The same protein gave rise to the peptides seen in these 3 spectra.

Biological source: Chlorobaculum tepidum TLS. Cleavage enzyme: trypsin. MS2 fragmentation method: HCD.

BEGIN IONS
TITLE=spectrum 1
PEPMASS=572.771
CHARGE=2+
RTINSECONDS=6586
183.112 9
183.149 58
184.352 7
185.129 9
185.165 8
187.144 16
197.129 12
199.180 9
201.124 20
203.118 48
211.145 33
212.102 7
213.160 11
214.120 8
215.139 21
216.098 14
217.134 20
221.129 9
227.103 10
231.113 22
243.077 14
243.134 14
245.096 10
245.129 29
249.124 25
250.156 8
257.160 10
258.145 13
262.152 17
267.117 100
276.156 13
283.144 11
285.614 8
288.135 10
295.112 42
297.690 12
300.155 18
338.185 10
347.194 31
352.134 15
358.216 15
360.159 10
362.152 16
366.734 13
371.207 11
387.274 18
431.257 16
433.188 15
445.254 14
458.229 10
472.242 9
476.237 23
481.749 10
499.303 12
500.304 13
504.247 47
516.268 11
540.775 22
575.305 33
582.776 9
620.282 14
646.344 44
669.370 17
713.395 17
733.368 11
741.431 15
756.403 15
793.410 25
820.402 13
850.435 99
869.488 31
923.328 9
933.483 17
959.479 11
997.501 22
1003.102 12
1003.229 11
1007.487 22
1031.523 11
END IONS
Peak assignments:
ion	m/z
y2 +EK	276.16
y3 +A	347.19
y4 +E	476.24
y5 +V	575.31
y6 +A	646.34
y7 +F	793.41
y8 +G	850.44
y9 +F	997.50
b2 +M[Oxidation]F	295.11
b3 +G	352.13
y2-H2O	258.15
y4-H2O	458.23
b2-CH4SO	231.11
b3-CH4SO	288.14
a2	267.12
precursor-CH4SO++	540.78
int(AVE)	300.16
Leading candidate: M[Oxidation]FGFAVEAEK
ID confidence: high

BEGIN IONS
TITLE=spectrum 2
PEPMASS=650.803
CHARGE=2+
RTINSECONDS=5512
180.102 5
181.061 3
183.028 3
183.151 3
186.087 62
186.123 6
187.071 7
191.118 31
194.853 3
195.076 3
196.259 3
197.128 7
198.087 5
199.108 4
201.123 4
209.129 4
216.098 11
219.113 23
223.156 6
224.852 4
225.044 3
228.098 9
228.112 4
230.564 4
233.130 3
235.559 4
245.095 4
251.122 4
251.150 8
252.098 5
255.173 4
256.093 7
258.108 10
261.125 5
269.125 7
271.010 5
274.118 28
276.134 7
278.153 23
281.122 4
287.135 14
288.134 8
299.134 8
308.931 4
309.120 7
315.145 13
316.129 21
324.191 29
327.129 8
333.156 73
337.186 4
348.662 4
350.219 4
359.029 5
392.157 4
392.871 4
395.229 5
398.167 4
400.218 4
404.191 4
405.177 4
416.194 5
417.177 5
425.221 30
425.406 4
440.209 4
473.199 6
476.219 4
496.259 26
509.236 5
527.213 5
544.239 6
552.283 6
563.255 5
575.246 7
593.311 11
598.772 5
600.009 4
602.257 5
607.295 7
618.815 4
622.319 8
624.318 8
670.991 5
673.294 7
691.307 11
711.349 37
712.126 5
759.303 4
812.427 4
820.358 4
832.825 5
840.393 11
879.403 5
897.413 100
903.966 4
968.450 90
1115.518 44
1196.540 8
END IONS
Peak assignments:
ion	m/z
y2 +MK	278.15
y3 +F	425.22
y4 +A	496.26
y5 +Q	624.32
y6 +S	711.35
y7 +E	840.39
y8 +G	897.41
y9 +A	968.45
y10 +F	1115.52
b2 +NA	186.09
b3 +F	333.16
b4 +A	404.19
y2-NH3	261.13
y5-NH3	607.30
y8-H2O	879.40
y8-H2O++	440.21
y9-NH3++	476.22
b3-H2O	315.15
b3-NH3	316.13
int(GE)	187.07
int(AF-CO)	191.12
int(SQ-H2O)	198.09
int(SQ)	216.10
int(AF)	219.11
int(AGE)	258.11
int(SQA-H2O)	269.13
int(FAG)	276.13
int(SQA)	287.14
int(FAGE)	405.18
Leading candidate: NAFAGESQAFMK
ID confidence: high

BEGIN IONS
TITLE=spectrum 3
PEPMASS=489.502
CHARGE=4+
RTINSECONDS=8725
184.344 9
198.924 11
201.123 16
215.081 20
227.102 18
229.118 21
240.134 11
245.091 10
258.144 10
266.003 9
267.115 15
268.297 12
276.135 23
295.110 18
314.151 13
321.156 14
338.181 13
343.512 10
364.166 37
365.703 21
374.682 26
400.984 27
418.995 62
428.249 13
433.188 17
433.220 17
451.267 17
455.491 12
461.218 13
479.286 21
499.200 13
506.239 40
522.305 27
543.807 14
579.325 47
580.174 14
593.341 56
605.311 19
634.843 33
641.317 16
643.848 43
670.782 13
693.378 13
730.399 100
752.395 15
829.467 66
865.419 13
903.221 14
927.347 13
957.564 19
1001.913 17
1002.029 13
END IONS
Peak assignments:
ion	m/z
y2 +YR	338.18
y3 +L	451.27
y4 +A	522.31
y5 +A	593.34
y6 +H	730.40
y6++	365.70
y7 +V	829.47
y8 +K	957.56
y8++	479.29
y9++ +E	543.81
y10++ +A	579.33
y11++ +E	643.85
y12++ +V	693.38
b2 +M[Oxidation]F	295.11
b4 +GF	499.20
y2-NH3	321.16
y11-H2O++	634.84
b5-CH4SO	506.24
b6-CH4SO	605.31
a2	267.12
int(VE-CO)	201.12
int(VE)	229.12
int(EK-H2O)	240.13
int(EK)	258.14
int(GFA)	276.14
int(AEKV)	428.25
Leading candidate: M[Oxidation]FGFAVEAEKVHAALYR
ID confidence: high

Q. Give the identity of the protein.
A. Rubrerythrin (CT1327, Q8KCT4).

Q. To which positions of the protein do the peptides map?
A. NAFAGESQAFMK (10-21), MFGFAVEAEK (101-110), MFGFAVEAEKVHAALYR (101-117).

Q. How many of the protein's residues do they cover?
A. The covered part amounts to 29 of 166 residues (17%).